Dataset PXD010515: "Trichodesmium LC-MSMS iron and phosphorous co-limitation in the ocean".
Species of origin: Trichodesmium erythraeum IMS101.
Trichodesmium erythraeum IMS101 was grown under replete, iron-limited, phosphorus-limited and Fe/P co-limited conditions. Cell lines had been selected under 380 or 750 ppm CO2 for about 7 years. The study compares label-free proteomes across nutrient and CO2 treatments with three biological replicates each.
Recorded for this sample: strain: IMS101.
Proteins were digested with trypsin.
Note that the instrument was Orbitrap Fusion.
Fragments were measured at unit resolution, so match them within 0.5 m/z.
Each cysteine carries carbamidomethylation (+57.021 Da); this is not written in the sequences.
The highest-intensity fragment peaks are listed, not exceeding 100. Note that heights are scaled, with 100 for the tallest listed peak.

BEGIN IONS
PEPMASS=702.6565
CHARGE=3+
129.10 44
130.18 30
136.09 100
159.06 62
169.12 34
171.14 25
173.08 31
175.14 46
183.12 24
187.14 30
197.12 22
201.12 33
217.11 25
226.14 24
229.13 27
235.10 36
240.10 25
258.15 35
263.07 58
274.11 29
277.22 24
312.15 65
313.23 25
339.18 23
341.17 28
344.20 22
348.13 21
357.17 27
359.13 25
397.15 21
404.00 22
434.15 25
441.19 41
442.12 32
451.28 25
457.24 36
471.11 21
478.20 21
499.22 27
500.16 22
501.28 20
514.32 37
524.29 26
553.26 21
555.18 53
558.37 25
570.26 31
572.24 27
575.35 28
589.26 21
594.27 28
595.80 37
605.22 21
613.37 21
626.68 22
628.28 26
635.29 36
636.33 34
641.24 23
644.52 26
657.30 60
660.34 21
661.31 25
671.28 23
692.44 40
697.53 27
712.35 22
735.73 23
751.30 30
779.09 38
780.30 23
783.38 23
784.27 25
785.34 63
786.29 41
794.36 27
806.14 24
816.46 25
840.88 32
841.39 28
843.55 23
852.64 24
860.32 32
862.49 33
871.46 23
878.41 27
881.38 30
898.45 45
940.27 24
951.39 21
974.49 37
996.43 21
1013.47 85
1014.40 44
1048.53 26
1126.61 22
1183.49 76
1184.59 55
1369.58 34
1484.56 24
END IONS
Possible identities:
1. FDYPVDWGLDLQSEHER (0.99)
Modifications: none | Elemental formula: C95H132N24O31 | Intensity explained: 38% | Bonds covered: 13 of 16 | Precursor neutral mass: 2104.948 Da
Annotation:
136.09 imm. Y
1013.47 y8
1183.49 y10
785.34 y6
159.06 imm. W
657.30 y5
263.07 b2
1184.59 y10 isotope
175.14 y1
898.45 y7
1014.40 y8 isotope
786.29 y6 isotope
441.19 y3
595.80 b10-H2O++
235.10 a2
457.24 y11+++
1369.58 y11
840.88 y14++
570.26 y4
881.38 y7-NH3
594.27 a5
661.31 b11++
1484.56 y12
783.38 y13-H2O++
1126.61 y9
605.22 b10++ or b5-NH3
553.26 y4-NH3
996.43 y8-NH3